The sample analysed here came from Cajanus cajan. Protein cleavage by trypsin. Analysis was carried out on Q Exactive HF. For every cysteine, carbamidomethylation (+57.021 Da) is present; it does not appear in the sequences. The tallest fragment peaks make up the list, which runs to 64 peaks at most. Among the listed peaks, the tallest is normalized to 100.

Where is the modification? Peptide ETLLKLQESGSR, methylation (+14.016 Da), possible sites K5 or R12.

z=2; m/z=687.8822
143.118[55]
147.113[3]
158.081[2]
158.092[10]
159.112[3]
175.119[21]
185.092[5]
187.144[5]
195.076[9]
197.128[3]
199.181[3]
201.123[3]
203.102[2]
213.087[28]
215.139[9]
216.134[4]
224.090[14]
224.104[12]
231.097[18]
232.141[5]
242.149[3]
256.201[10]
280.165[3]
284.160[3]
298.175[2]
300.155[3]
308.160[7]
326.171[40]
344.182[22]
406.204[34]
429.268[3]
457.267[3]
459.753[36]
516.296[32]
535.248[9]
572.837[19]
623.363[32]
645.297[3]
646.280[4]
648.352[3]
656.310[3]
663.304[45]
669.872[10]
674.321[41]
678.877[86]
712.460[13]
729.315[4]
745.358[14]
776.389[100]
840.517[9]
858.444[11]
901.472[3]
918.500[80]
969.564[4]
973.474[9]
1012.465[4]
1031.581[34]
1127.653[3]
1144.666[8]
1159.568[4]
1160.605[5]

K5 bears the modification, and the peptide is ETLLK(me)LQESGSR. K5 accounts for y_4 at 406.204, y_6 at 663.304 and y_7 at 776.389, which R12 cannot do.

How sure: highly likely, 90%
Labelled peaks: 158.092 y_1-NH3, 175.119 y_1, 187.144 TL-CO internal, 197.128 TL-H2O internal, 203.102 a_2, 213.087 b_2-H2O, 215.139 TL internal, 231.097 b_2, 242.149 LQ internal, 256.201 LK(me) internal, 326.171 b_3-H2O, 344.182 b_3, 406.204 y_4, 429.268 a_4, 457.267 b_4, 459.753 y_8(2+), 516.296 y_9(2+), 535.248 y_5, 572.837 y_10(2+), 623.363 y_11(2+), 645.297 y_6-H2O, 646.280 y_6-NH3, 663.304 y_6, 678.877 precursor-H2O(2+), 712.460 b_6, 776.389 y_7, 840.517 b_7, 901.472 y_8-NH3, 918.500 y_8, 969.564 b_8, 1031.581 y_9, 1144.666 y_10